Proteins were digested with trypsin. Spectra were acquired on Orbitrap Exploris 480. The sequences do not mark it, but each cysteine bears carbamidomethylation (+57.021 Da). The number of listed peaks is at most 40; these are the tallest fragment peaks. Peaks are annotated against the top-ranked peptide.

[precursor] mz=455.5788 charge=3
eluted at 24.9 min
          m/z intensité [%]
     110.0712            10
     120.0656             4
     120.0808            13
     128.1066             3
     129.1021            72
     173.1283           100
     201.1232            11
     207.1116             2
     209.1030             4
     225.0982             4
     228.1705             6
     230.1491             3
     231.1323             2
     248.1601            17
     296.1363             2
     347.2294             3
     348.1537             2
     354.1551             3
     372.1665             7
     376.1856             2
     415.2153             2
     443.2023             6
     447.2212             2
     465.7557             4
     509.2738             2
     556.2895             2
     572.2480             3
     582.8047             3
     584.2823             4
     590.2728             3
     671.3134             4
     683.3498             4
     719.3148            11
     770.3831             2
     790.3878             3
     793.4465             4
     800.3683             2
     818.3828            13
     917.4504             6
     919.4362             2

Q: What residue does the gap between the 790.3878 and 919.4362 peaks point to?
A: Delta = 129.0484; match: glutamate (E) (residue mass 129.0426).

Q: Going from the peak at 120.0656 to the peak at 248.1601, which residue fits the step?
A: With a residue mass of 128.0950, lysine (K) matches the gap of 128.0945.

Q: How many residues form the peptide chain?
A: A total of 12 residues.

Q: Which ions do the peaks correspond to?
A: a2 (173.1283); y2 (248.1601); imm. F (120.0808); b2 (201.1232); imm. H (110.0712); internal FSH (372.1665); internal FSHA (443.2023); internal VK (228.1705); y8++ (465.7557); internal SH (225.0982); y1 (120.0656); y7 (793.4465); internal HA (209.1030); internal FSH-H2O (354.1551); y10++ (582.8047); b7 (790.3878); y2-H2O (230.1491); y3 (347.2294); internal SHA (296.1363); internal AFE (348.1537); y9++ (509.2738); y2-NH3 (231.1323); internal AFEV (447.2212); b8 (919.4362); internal FEV (376.1856)

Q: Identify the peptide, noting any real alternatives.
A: SLFSHAFEVVKT, probability 0.99

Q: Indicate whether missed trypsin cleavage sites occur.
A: 1, after K11.

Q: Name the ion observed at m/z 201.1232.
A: What appears at m/z 201.1232 is b2, namely the first 2 residues (SL), charge 1+.

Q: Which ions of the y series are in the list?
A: y1, y2, y3, y7, y8, y9 and y10.

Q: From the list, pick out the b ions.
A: b2, b7 and b8.